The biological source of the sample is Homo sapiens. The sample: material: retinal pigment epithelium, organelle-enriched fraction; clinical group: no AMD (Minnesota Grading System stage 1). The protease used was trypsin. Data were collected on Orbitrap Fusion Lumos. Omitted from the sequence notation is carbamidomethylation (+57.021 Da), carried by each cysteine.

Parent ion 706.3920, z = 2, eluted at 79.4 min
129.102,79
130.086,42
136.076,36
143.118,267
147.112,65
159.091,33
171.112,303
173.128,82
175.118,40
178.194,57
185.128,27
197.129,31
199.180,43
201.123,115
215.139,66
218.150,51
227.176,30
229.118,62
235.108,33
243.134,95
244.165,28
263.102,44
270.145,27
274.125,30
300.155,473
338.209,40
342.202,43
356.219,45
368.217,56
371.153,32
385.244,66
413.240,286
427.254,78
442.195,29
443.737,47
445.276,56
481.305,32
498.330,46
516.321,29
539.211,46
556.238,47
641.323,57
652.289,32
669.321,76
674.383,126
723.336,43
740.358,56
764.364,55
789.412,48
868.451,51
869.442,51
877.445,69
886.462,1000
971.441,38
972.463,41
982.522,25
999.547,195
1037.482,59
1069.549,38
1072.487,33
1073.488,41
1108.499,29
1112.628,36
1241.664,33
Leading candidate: AVELLPDGTANLAK
Est. probability: 99%
Elemental formula: C62H106N16O21
Calculated mass: 1410.7718 Da
Precursor error: -1.7 ppm
Bonds covered: 9 of 13
From protein: Coiled-coil domain-containing protein 22 (CCDC22, O60826)
Residues: 389-402
Species: Homo sapiens
Measured neutral mass: 1410.769 Da
Order taken from the database: A1-V2, G8-A10, N11-L12
Interpreted peaks:
129.102,79 <y1-18>
130.086,42 <y1-17>
136.076,36 <unassigned>
143.118,267 <a2>
147.112,65 <y1>
159.091,33 <unassigned>
171.112,303 <b2>
173.128,82 <unassigned>
175.118,40 <unassigned>
178.194,57 <unassigned>
185.128,27 <internal-LA>
197.129,31 <unassigned>
199.180,43 <internal-LL-28>
201.123,115 <y2-17>
215.139,66 <internal-EL-28>
218.150,51 <y2>
227.176,30 <internal-LL>
229.118,62 <internal-VE>
235.108,33 <unassigned>
243.134,95 <internal-EL>
244.165,28 <unassigned>
263.102,44 <unassigned>
270.145,27 <unassigned>
274.125,30 <unassigned>
300.155,473 <b3>
338.209,40 <internal-ELL-18>
342.202,43 <internal-VEL>
356.219,45 <internal-ELL>
368.217,56 <unassigned>
371.153,32 <internal-PDGT>
385.244,66 <a4>
413.240,286 <b4>
427.254,78 <unassigned>
442.195,29 <internal-PDGTA>
443.737,47 <y9^2>
445.276,56 <y4>
481.305,32 <unassigned>
498.330,46 <unassigned>
516.321,29 <unassigned>
539.211,46 <unassigned>
556.238,47 <internal-PDGTAN>
641.323,57 <unassigned>
652.289,32 <unassigned>
669.321,76 <unassigned>
674.383,126 <y7>
723.336,43 <unassigned>
740.358,56 <unassigned>
764.364,55 <unassigned>
789.412,48 <y8>
868.451,51 <y9-18>
869.442,51 <y9-17>
877.445,69 <unassigned>
886.462,1000 <y9>
971.441,38 <unassigned>
972.463,41 <unassigned>
982.522,25 <y10-17>
999.547,195 <y10>
1037.482,59 <unassigned>
1069.549,38 <unassigned>
1072.487,33 <unassigned>
1073.488,41 <unassigned>
1108.499,29 <unassigned>
1112.628,36 <y11>
1241.664,33 <y12>